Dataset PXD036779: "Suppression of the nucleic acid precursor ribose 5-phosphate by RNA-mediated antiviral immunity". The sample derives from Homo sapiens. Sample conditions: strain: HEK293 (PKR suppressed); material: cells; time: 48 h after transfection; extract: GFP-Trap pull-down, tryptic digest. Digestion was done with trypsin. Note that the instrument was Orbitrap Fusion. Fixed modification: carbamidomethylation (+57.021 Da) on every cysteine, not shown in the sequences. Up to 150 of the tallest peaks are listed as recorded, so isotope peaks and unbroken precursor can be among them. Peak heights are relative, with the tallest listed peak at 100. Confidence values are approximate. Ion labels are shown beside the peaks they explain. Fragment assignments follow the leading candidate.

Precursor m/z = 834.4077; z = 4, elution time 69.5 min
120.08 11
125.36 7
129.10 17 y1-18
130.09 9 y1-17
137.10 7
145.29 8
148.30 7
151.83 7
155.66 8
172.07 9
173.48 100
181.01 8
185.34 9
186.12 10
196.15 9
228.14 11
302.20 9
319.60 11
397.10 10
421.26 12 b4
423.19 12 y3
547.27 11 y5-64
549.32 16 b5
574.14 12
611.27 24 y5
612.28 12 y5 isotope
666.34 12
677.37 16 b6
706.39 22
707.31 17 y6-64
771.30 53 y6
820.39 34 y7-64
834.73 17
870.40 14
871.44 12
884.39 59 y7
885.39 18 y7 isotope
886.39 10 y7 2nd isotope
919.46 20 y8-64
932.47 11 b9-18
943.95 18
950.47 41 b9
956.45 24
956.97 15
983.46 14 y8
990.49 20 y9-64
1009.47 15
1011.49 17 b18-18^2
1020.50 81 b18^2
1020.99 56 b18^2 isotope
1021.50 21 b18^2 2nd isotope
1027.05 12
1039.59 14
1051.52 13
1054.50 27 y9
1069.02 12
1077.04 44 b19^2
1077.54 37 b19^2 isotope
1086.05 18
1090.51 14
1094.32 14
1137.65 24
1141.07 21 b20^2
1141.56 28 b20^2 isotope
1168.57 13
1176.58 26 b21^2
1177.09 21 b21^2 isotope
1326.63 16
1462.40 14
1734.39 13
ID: LGLHQQGSEPSYLDRTEQLQAVLCSTM[Oxidation]EK
Reliability: 90%
PTMs: oxidation on M27
Molecular formula: C140H228N40O50S2
Monoisotopic mass: 3333.5969 Da
Matched intensity: 58%
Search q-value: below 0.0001
Taxon: Homo sapiens